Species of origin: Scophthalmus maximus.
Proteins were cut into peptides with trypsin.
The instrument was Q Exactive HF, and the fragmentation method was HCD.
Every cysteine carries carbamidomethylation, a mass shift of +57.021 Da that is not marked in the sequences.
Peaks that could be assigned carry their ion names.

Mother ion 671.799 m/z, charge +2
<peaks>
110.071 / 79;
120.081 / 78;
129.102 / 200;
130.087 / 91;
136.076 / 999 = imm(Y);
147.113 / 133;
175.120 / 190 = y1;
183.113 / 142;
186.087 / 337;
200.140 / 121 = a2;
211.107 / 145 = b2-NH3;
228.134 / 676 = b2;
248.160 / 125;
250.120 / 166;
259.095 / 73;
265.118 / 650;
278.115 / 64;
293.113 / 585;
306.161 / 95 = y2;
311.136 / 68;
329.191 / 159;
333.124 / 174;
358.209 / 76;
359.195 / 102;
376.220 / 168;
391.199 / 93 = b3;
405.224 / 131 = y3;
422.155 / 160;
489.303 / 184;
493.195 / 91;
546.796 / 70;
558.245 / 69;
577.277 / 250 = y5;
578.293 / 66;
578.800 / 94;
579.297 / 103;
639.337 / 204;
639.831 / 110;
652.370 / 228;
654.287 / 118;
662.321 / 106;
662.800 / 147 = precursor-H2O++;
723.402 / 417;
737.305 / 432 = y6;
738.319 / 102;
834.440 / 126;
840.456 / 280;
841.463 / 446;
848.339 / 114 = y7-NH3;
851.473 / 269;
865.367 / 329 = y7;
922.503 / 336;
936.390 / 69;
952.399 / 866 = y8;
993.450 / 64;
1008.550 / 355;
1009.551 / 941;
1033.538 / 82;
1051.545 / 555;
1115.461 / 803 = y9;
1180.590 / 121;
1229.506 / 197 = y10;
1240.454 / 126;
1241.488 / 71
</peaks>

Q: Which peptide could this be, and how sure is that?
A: INYSQCGDVMR
Certainty: 99%
Likely also present: YEEAQAYIQTK, charge 2, m/z 672.33; its peaks: 147.113 y1; 248.160 y2; 293.113 b2; 376.220 y3; 422.155 b3; 489.303 y4; 493.195 b4; 652.370 y5; 723.402 y6; 922.503 y8; 1051.545 y9; 1180.590 y10